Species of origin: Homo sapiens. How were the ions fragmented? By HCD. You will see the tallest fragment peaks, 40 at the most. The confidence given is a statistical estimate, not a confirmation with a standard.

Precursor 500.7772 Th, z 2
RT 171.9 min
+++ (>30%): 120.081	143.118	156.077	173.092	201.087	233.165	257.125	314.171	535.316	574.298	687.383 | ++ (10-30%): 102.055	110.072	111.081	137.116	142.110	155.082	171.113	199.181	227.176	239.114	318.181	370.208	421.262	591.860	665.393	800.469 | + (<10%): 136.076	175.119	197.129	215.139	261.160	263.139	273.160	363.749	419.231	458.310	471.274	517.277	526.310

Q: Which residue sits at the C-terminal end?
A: H (histidine).

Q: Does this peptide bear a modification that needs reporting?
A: No.

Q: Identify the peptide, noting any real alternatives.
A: AELLGFLTH (0.99)

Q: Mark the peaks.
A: Imm-E = 102.055; Imm-H = 110.072; Imm-F = 120.081; int LG-CO = 143.118; y1 = 156.077; int LG = 171.113; a2 = 173.092; int LT-H2O = 197.129; int LL-CO = 199.181; b2 = 201.087; int LT = 215.139; int LL = 227.176; int FL-CO = 233.165; y2-H2O = 239.114; y2 = 257.125; int FL = 261.160; b3 = 314.171; int LGF = 318.181; y3 = 370.208; int GFLT = 419.231; y4 = 517.277; y5 = 574.298; y6 = 687.383; y7 = 800.469

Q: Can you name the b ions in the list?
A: b2 and b3.

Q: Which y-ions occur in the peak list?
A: y1, y2, y3, y4, y5, y6 and y7.

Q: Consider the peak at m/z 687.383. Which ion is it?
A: The signal at m/z 687.383 is annotated y6: the last 6 residues (LGFLTH), charge 1+.

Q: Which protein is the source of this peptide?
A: Mini-chromosome maintenance complex-binding protein (MCMBP, Q9BTE3), residues 349 to 357.